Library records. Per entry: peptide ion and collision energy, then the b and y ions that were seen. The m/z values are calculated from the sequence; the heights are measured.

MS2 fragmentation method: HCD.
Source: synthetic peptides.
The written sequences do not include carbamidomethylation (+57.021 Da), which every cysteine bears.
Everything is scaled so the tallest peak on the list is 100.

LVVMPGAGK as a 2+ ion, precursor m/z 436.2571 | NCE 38
[147.113, 14] y1;
[204.134, 14] y2;
[213.160, 24] b2;
[215.126, 1] y5^2;
[275.171, 13] y3;
[312.228, 1] b3;
[332.193, 15] y4;
[429.246, 100] y5;
[560.286, 15] y6;
[659.354, 7] y7;
[758.423, 1] y8

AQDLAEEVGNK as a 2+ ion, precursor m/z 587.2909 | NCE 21
[147.113, 4] y1;
[200.103, 77] b2;
[261.156, 4] y2;
[315.130, 41] b3;
[318.177, 21] y3;
[417.246, 10] y4;
[428.214, 22] b4;
[487.743, 1] y9^2;
[499.251, 13] b5;
[546.288, 11] y5;
[551.772, 13] y10^2;
[628.294, 6] b6;
[675.331, 31] y6;
[746.368, 55] y7;
[757.336, 5] b7;
[856.405, 8] b8;
[859.452, 22] y8;
[913.426, 2] b9;
[974.479, 100] y9;
[1027.469, 2] b10;
[1102.537, 1] y10

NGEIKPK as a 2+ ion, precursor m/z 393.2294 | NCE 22
[147.113, 9] y1;
[172.072, 49] b2;
[243.176, 1] y4^2;
[244.166, 90] y2;
[301.114, 65] b3;
[307.697, 4] y5^2;
[336.208, 44] y6^2;
[372.261, 33] y3;
[414.198, 14] b4;
[485.345, 100] y4;
[542.293, 2] b5;
[614.387, 44] y5;
[671.409, 75] y6

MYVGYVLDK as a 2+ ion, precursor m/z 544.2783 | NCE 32
[147.113, 6] y1;
[262.140, 17] y2;
[295.111, 56] b2;
[319.181, 1] y5^2;
[375.224, 29] y3;
[394.180, 5] b3;
[397.226, 1] y7^2;
[451.201, 1] b4;
[474.292, 12] y4;
[478.758, 1] y8^2;
[614.264, 1] b5;
[637.356, 8] y5;
[694.377, 73] y6;
[713.333, 1] b6;
[793.445, 100] y7;
[956.509, 31] y8

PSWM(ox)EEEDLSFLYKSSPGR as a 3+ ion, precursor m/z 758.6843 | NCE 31
[175.119, 10] y1;
[185.092, 21] b2;
[316.180, 13] y6^2;
[329.193, 22] y3;
[371.171, 14] b3;
[397.711, 19] y7^2;
[416.225, 24] y4;
[454.253, 15] y8^2;
[503.257, 94] y5;
[518.207, 13] b4;
[527.788, 14] y9^2;
[571.304, 17] y10^2;
[627.846, 22] y11^2;
[631.352, 74] y6;
[647.249, 10] b5;
[685.359, 18] y12^2;
[749.880, 22] y13^2;
[776.292, 10] b6;
[794.416, 100] y7;
[814.402, 27] y14^2;
[878.923, 51] y15^2;
[905.335, 7] b7;
[907.500, 38] y8;
[952.441, 37] y16^2;
[1020.362, 30] b8;
[1045.480, 15] y17^2;
[1054.568, 21] y9;
[1088.996, 16] y18^2;
[1133.446, 6] b9;
[1141.600, 25] y10;
[1220.478, 8] b10;
[1254.684, 6] y11;
[1367.546, 2] b11;
[1369.711, 5] y12;
[1480.630, 2] b12;
[1498.754, 2] y13